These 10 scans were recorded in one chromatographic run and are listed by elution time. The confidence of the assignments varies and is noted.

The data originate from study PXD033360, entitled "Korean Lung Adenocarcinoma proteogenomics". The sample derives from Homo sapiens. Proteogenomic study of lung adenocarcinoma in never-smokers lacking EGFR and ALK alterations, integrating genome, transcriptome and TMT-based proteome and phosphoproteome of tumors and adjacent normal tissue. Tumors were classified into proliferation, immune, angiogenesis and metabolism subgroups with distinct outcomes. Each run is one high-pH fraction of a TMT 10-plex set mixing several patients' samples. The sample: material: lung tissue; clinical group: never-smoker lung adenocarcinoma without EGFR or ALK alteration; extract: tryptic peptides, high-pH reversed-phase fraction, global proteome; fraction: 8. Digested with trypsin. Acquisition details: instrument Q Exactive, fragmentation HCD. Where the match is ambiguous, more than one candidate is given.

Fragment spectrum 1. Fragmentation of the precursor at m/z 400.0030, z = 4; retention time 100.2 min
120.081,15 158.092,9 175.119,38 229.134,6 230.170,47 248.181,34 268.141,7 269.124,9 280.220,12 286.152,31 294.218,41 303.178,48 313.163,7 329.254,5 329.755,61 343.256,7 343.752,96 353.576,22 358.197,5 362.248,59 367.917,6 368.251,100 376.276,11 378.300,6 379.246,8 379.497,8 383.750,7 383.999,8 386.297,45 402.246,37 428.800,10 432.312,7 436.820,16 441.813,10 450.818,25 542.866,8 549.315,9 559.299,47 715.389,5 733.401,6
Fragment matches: 120.081 [imm(F)], 158.092 [y1-NH3], 175.119 [y1], 230.170 [whole tag], 286.152 [y2-NH3], 294.218 [b1 2+], 303.178 [y2], 343.752 [b2 2+], 383.750 [prec-CH4SO 4+], 383.999 [prec-CH4SO 4+ 13C], 402.246 [y3], 441.813 [b4-H2O 2+], 450.818 [b4 2+], 549.315 [y4], 733.401 [y6-CH4SO]
Putative IDs: {"[+229.1629]-K[+229.1629]VITM[+15.9949]FVQR selected as M+1": "90%"}

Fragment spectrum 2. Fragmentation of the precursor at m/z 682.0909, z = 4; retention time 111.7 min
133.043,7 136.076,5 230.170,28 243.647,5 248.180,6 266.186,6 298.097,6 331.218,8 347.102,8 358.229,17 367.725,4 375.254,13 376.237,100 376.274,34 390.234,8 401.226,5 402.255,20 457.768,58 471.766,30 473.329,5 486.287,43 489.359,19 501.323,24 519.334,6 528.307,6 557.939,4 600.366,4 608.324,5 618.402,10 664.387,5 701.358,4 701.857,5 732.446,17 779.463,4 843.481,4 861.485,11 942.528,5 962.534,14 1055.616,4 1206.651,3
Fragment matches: 133.043 [imm(C(cam))], 136.076 [imm(Y)], 230.170 [whole tag], 347.102 [int C[+57.0215]GE], 358.229 [b1], 376.274 [y1], 486.287 [b2], 489.359 [y2], 618.402 [y3], 732.446 [y4], 779.463 [b5-CH4SO], 843.481 [y5-H2O], 861.485 [y5], 942.528 [b6-CH4SO], 962.534 [y6]
Putative IDs: {"[+229.1629]-QQPM[+15.9949]IYIC[+57.0215]GEC[+57.0215]HTENEIK[+229.1629] selected as M+1": "85%", "[+229.1629]-QQP[+15.9949]MIYIC[+57.0215]GEC[+57.0215]HTENEIK[+229.1629] selected as M+1": "5%"}

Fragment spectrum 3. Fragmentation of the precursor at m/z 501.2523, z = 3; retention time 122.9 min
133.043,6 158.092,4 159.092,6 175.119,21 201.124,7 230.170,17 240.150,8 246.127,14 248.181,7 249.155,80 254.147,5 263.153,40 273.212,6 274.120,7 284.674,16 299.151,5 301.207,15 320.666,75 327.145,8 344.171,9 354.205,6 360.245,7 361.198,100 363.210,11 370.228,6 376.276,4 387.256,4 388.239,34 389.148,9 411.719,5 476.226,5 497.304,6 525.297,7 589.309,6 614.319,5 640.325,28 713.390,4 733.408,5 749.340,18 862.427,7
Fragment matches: 133.043 [imm(C(cam))], 158.092 [y1-NH3], 159.092 [imm(W)], 175.119 [y1], 230.170 [whole tag], 246.127 [int IC[+57.0215]-CO], 254.147 [b3-H2O 2+], 263.153 [b3 2+], 273.212 [a1], 274.120 [int IC[+57.0215]], 301.207 [b1], 320.666 [b4 2+], 344.171 [y2-NH3], 360.245 [a2], 361.198 [y2], 370.228 [b2-H2O], 388.239 [b2], 389.148 [int DIC[+57.0215]], 476.226 [y3], 497.304 [a3], 525.297 [b3], 589.309 [y4], 640.325 [b4], 749.340 [y5], 862.427 [y6]
Putative IDs: {"[+229.1629]-ASHDIC[+57.0215]IDWR": "99%"}

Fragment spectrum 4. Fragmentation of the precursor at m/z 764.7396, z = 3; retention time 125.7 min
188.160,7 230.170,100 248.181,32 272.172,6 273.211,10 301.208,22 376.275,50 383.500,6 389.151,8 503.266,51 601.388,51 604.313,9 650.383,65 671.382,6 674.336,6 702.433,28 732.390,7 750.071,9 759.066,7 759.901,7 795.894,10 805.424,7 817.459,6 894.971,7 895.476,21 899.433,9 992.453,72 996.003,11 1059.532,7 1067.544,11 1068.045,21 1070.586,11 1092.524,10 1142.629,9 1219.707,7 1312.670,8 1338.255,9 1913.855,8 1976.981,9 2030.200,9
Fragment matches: 230.170 [whole tag], 273.211 [a1], 301.208 [b1], 376.275 [y1], 389.151 [int C[+57.0215]LD], 503.266 [b3], 601.388 [y4], 604.313 [b4], 650.383 [y11 2+], 702.433 [y5], 817.459 [y6], 894.971 [y15 2+], 895.476 [y15 2+ 13C], 992.453 [b7], 996.003 [y17 2+], 1070.586 [y9-NH3]
Putative IDs: {"[+229.1629]-ASDTC[+57.0215]LDVIGGRDTPGAK[+229.1629] selected as M+1": "90%"}

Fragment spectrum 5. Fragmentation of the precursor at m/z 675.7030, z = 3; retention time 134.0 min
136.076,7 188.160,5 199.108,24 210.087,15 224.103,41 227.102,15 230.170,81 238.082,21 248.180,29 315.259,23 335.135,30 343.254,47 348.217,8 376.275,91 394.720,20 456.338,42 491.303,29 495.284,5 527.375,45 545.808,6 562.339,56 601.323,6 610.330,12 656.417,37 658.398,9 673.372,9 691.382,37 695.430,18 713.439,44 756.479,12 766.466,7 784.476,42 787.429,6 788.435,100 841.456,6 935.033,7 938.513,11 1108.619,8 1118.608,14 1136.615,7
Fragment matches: 199.108 [int PT], 227.102 [int PE], 230.170 [whole tag], 315.259 [a1], 343.254 [b1], 376.275 [y1], 394.720 [y5 2+], 456.338 [b2], 491.303 [y2], 527.375 [b3], 562.339 [y3], 656.417 [b4], 673.372 [y4-H2O], 691.382 [y4], 695.430 [b5-H2O], 713.439 [b5], 756.479 [a6], 766.466 [b6-H2O], 784.476 [b6], 788.435 [y5], 938.513 [b8], 1108.619 [a10], 1118.608 [b10-H2O], 1136.615 [b10]
Putative IDs: {"[+229.1629]-IIAEGAN[-17.0265]GPTTPEADK[+229.1629]": "70%"}

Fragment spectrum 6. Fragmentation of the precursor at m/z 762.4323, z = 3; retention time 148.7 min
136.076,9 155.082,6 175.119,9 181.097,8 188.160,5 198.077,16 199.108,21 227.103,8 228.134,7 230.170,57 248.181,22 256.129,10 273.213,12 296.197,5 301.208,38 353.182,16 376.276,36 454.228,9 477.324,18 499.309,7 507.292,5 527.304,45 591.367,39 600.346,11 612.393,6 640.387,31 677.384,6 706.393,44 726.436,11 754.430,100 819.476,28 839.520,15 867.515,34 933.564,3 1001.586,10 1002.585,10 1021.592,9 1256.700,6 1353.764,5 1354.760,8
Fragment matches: 155.082 [int PG], 199.108 [int PE-CO], 227.103 [int PE], 228.134 [int IN], 230.170 [whole tag], 273.213 [a1], 301.208 [b1], 376.276 [y1], 454.228 [int PEIN], 477.324 [y2], 499.309 [a3], 527.304 [b3], 591.367 [y3], 612.393 [a4], 640.387 [b4], 706.393 [y4], 726.436 [a5], 754.430 [b5], 819.476 [y5], 839.520 [a6], 867.515 [b6], 1001.586 [y7-H2O], 1002.585 [y7-H2O 13C], 1021.592 [b8], 1256.700 [y10-CH4SO], 1353.764 [y11-CH4SO], 1354.760 [y11-CH4SO 13C]
Putative IDs: {"[+229.1629]-APEINLPGPM[+15.9949]SLIDNTK[+229.1629] selected as M+1": "70%", "[+229.1629]-APEINLP[+15.9949]GPMSLIDNTK[+229.1629] selected as M+1": "10%", "[+229.1629]-APEINLPGP[+15.9949]MSLIDNTK[+229.1629] selected as M+1": "10%"}

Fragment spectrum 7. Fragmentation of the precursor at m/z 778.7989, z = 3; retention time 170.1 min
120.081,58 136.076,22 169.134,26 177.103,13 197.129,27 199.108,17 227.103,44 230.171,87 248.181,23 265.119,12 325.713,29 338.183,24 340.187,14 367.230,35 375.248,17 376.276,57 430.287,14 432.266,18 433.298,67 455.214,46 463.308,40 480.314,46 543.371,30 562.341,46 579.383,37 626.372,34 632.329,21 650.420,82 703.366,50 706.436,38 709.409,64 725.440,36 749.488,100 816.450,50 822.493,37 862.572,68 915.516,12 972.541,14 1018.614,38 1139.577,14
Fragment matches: 120.081 [imm(F)], 169.134 [int PV-CO], 197.129 [int PV], 199.108 [int PE-CO], 227.103 [int PE], 230.171 [whole tag], 325.713 [b4 2+], 340.187 [int LPE], 367.230 [b1], 375.248 [b5 2+], 376.276 [y1], 433.298 [y2], 455.214 [int PEID], 480.314 [b2], 562.341 [y3], 579.383 [b3], 650.420 [b4], 709.409 [y4], 749.488 [b5], 822.493 [y5], 862.572 [b6], 1018.614 [y7]
Putative IDs: {"[+229.1629]-HIVAVLPEIDPVLFQ[+0.9840]GK[+229.1629]": "99%"}

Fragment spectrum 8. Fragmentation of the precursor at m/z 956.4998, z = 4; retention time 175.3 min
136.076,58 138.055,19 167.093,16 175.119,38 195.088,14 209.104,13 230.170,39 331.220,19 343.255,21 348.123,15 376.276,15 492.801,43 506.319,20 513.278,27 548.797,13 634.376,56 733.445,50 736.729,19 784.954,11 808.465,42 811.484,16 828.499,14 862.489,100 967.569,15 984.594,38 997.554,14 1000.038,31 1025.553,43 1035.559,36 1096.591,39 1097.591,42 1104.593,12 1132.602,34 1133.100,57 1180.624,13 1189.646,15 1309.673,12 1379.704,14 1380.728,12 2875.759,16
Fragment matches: 136.076 [imm(Y)], 167.093 [int GH-CO], 175.119 [y1], 195.088 [int GH], 209.104 [int HA], 230.170 [whole tag], 331.220 [y2], 343.255 [b1], 348.123 [int AM[+15.9949]E], 492.801 [y9 2+], 506.319 [b2], 634.376 [b3], 733.445 [b4], 811.484 [y7-NH3], 828.499 [y7], 862.489 [b5], 967.569 [y9-NH3], 984.594 [y9], 997.554 [a6], 1000.038 [y19 2+], 1025.553 [b6], 1035.559 [y20 2+], 1096.591 [b7], 1097.591 [b7 13C], 1132.602 [y22 2+], 1133.100 [y22 2+ 13C], 1180.624 [y23-NH3 2+], 1379.704 [b10-CH4SO]
Putative IDs: {"[+229.1629]-LYQVEYAM[+15.9949]EAIGHAGTC[+57.0215]LGILANDGVLLAAERR selected as M+3": "90%"}

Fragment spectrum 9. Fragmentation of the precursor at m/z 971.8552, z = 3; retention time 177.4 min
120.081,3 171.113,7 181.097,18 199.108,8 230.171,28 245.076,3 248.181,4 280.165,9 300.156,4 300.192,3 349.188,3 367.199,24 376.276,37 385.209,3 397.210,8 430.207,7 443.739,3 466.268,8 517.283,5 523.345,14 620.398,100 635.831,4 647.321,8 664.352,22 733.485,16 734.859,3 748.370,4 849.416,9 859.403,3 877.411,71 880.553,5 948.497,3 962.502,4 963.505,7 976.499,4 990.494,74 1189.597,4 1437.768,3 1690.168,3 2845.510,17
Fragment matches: 120.081 [imm(F)], 171.113 [int PT-CO], 181.097 [int PT-H2O], 199.108 [int PT], 230.171 [whole tag], 245.076 [int DE], 300.156 [int LAD], 300.192 [int SVL], 376.276 [y1], 385.209 [int PTVS], 523.345 [y2], 620.398 [y3], 647.321 [b4], 733.485 [y4], 748.370 [b5], 849.416 [a6], 859.403 [b6-H2O], 877.411 [b6], 880.553 [y5], 962.502 [a7], 963.505 [a7 13C], 990.494 [b7]
Putative IDs: {"[+229.1629]-NSSETEIPTVSVLADEEFLPFK[+229.1629] selected as M+3": "90%"}

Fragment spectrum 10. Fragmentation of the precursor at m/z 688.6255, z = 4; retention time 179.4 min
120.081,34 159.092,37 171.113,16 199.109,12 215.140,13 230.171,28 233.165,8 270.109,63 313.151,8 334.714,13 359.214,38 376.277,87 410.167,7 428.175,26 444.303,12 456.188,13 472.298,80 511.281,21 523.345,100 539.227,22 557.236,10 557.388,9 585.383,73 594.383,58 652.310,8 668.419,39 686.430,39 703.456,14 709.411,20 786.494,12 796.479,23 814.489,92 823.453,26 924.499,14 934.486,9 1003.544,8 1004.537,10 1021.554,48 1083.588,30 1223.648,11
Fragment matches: 120.081 [imm(F)], 159.092 [imm(W)], 171.113 [int PT-CO], 199.109 [int PT], 215.140 [int LT], 230.171 [whole tag], 270.109 [int PGD], 313.151 [int PTN], 359.214 [b1], 376.277 [y1], 444.303 [a2], 456.188 [int PGDW], 472.298 [b2], 511.281 [y7 2+], 523.345 [y2], 557.236 [int PGDWT], 557.388 [a3], 585.383 [b3], 594.383 [y3], 668.419 [b4-H2O], 686.430 [b4], 709.411 [y4], 786.494 [a5], 796.479 [b5-H2O], 814.489 [b5], 823.453 [y5], 924.499 [y6], 1003.544 [y7-H2O], 1021.554 [y7], 1083.588 [b8]
Putative IDs: {"[+229.1629]-ELLTQPGDWTLFVPTNDAFK[+229.1629] selected as M+1": "99%"}